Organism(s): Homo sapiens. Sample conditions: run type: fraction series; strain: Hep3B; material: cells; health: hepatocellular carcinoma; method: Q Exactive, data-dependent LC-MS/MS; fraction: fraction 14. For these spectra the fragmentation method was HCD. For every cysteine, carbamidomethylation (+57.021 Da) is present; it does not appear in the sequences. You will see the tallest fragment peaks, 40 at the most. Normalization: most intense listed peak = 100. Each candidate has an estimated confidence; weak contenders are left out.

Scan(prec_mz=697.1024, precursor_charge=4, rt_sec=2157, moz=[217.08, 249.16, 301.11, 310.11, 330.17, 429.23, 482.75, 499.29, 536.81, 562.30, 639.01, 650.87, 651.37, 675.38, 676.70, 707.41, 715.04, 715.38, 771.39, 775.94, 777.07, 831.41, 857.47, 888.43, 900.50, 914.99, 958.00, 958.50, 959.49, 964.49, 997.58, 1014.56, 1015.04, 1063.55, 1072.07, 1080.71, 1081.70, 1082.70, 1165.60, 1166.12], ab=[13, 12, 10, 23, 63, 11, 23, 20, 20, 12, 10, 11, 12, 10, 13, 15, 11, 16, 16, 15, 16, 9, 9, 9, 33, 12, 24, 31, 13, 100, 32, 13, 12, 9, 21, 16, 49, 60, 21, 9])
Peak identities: 536.81 [y9 2+]; 650.87 [y11 2+]; 707.41 [y12 2+]; 775.94 [y13 2+]; 857.47 [y14 2+]; 958.00 [y16 2+]; 639.01 [y16 3+]; 1014.56 [y17 2+]; 676.70 [y17 3+]; 1072.07 [y18 2+]; 715.04 [y18 3+]; 777.07 [y19 3+]; 1063.55 [y18-NH3 2+]; 301.11 [int DGQ]; 651.37 [y11 2+ M+1]; 715.38 [y18 3+ M+1]; 958.50 [y16 2+ M+1]
Possible sequences:
1. GVDGQWDLSNYHLLDLGRPHHSIR (confidence 90%)
Mods: none | Theoretical neutral mass: 2784.3844 Da | Cleavages seen: 9 of 23 | Protein's organism: Homo sapiens | Order taken from the database: G1-Q5, S9-N10, L14-D15, L16-R24